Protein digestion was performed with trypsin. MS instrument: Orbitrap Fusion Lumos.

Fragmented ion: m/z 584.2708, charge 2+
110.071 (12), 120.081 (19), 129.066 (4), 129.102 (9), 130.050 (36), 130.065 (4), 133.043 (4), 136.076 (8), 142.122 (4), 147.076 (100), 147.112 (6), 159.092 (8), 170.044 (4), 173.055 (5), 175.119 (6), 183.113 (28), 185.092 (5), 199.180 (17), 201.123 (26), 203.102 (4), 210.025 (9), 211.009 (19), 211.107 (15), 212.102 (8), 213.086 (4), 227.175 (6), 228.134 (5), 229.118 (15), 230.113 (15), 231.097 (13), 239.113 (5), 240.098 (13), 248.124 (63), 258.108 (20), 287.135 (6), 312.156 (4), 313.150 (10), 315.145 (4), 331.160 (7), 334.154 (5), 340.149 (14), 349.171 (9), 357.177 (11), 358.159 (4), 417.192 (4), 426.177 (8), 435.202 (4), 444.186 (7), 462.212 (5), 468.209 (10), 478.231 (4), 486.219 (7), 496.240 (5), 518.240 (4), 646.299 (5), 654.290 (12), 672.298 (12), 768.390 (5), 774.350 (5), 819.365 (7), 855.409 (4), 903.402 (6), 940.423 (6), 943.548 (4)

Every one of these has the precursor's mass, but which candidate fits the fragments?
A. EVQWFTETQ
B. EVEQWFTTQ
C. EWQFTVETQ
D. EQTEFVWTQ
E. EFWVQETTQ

EVEQWFTTQ, option B.

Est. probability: 0.99
Identified fragments:
120.081 → imm F
129.066 → y1-18
130.050 → y1-17
147.076 → y1
159.092 → imm W
185.092 → internal TT-18
201.123 → a2
203.102 → internal TT
211.107 → b2-18
229.118 → b2
230.113 → y2-18
231.097 → y2-17
240.098 → internal EQ-18
248.124 → y2
258.108 → internal EQ
315.145 → internal QW
331.160 → y3-18
334.154 → internal WF
340.149 → b3-18
349.171 → y3
357.177 → internal VEQ
358.159 → b3
417.192 → internal WFT-18
426.177 → internal EQW-18
435.202 → internal WFT
444.186 → internal EQW
462.212 → internal QWF
468.209 → b4-18
478.231 → y4-18
486.219 → b4
496.240 → y4
654.290 → b5-18
672.298 → b5
819.365 → b6